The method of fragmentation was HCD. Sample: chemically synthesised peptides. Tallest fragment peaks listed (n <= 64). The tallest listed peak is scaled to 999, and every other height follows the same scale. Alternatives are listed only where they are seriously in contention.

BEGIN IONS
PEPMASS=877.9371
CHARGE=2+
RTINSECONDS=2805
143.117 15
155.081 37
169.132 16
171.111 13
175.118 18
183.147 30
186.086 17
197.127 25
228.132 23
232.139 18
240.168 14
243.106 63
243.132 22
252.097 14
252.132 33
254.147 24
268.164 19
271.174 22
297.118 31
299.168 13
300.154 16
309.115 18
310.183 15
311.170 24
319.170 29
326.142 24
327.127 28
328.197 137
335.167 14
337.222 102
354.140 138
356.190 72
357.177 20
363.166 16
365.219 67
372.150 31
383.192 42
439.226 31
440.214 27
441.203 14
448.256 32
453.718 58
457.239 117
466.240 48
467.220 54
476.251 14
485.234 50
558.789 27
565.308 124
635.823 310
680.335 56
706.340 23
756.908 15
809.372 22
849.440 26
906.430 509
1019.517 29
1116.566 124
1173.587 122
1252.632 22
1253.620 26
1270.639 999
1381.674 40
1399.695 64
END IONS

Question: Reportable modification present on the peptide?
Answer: None.

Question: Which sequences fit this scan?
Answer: GAGGLEPGPLPEDVFSGR (very high)

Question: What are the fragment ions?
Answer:
| m/z | ion |
|---|---|
| 143.117 | internal-GL-CO |
| 155.081 | internal-PG |
| 171.111 | internal-GL |
| 175.118 | y1 |
| 186.086 | b3 |
| 228.132 | internal-GGL |
| 232.139 | y2 |
| 243.106 | b4 |
| 243.132 | internal-LE |
| 252.132 | internal-PGP |
| 268.164 | internal-GPL |
| 299.168 | internal-AGGL |
| 300.154 | internal-GLE |
| 319.170 | y3 |
| 328.197 | a5 |
| 356.190 | b5 |
| 357.177 | internal-GGLE |
| 365.219 | internal-PGPL |
| 457.239 | a6 |
| 466.240 | y4 |
| 467.220 | b6-H2O |
| 485.234 | b6 |
| 558.789 | y10++ |
| 565.308 | y5 |
| 635.823 | y12++ |
| 680.335 | y6 |
| 809.372 | y7 |
| 849.440 | b10 |
| 906.430 | y8 |
| 1019.517 | y9 |
| 1116.566 | y10 |
| 1173.587 | y11 |
| 1252.632 | y12-H2O |
| 1253.620 | y12-NH3 |
| 1270.639 | y12 |
| 1381.674 | y13-H2O |
| 1399.695 | y13 |

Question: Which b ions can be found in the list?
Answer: b3, b4, b5, b6 and b10.